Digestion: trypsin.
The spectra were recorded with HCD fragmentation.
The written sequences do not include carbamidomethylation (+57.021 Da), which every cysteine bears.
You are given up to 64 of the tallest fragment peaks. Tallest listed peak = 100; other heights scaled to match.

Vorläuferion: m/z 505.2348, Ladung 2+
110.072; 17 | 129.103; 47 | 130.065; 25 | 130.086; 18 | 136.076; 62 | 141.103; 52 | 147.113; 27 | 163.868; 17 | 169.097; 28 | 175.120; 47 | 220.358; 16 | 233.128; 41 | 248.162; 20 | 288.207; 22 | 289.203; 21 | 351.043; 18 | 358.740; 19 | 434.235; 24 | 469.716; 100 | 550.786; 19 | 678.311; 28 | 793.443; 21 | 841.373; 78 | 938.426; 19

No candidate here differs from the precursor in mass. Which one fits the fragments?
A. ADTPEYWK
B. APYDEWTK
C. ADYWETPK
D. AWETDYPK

Answer: B
Matched fragment ions of the b and y series: 3 for A, 8 for B, 3 for C and 3 for D.

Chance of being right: 0.99
Marked peaks: 147.11 [y1], 248.16 [y2], 434.24 [y3], 678.31 [y5], 841.37 [y6], 938.43 [y7], 469.72 [y7++], 169.10 [b2], 129.10 [y1-H2O], 130.09 [y1-NH3], 141.10 [a2], 136.08 [Imm-Y]